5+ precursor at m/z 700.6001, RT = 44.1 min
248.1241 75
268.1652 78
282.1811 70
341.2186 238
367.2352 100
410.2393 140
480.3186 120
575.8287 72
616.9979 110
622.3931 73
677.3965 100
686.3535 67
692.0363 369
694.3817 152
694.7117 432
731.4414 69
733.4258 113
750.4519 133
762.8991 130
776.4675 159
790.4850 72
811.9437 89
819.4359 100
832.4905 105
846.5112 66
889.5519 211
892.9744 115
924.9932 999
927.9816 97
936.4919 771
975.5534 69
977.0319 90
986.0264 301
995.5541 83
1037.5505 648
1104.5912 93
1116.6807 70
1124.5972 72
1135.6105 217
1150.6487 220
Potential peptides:
1) NILPLAQPAVVLPVPQPEIMEVPKAKDTVYTK [90%]
Modifications: none
Monoisotopic mass: 3497.9571 Da
Matched intensity: 53%
Bonds covered: 9 of 31
From protein: Beta-casein (CSN2, P05814)
Protein positions: 80-111
Species: Homo sapiens
Stretches of unproven order: N1-L3, P4-A6, P8-V11, P13-V14, P15-Q16, P17-E18, I19-V22, P23-K32
Peak labels: int(PAV) at 268.1652, int(PLA) at 282.1811, b3 at 341.2186, int(PAVV) at 367.2352, int(PLAQ) at 410.2393, int(PAVVL) at 480.3186, y10^2 at 575.8287, y16^3 at 616.9979, b6 at 622.3931, y18^3 at 692.0363, b7-17 at 733.4258, b7 at 750.4519, y14^2 at 811.9437, y16^2 at 924.9932, y18^2 at 1037.5505, b11 at 1116.6807, y20^2 at 1135.6105, y10 at 1150.6487
Probable second peptide in the scan: KVSFLSALEEYTKKLNTQ, charge 3, m/z 700.38; its peaks: y2 at 248.1241, y6 at 731.4414, y7 at 832.4905, b8 at 846.5112, b9 at 975.5534, y8 at 995.5541, b10 at 1104.5912, y9 at 1124.5972

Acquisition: Organism of origin: Homo sapiens. The study asks whether peptides from dietary cow's milk proteins pass into human breast milk. Breast milk from mothers drinking a cup of bovine milk daily was compared, in blinded assays, with milk from mothers on a strict dairy-free diet, using LC-MS/MS peptide identification alongside Western blot and ELISA. Sample conditions: material: breast milk. The peptide ions were fragmented by HCD.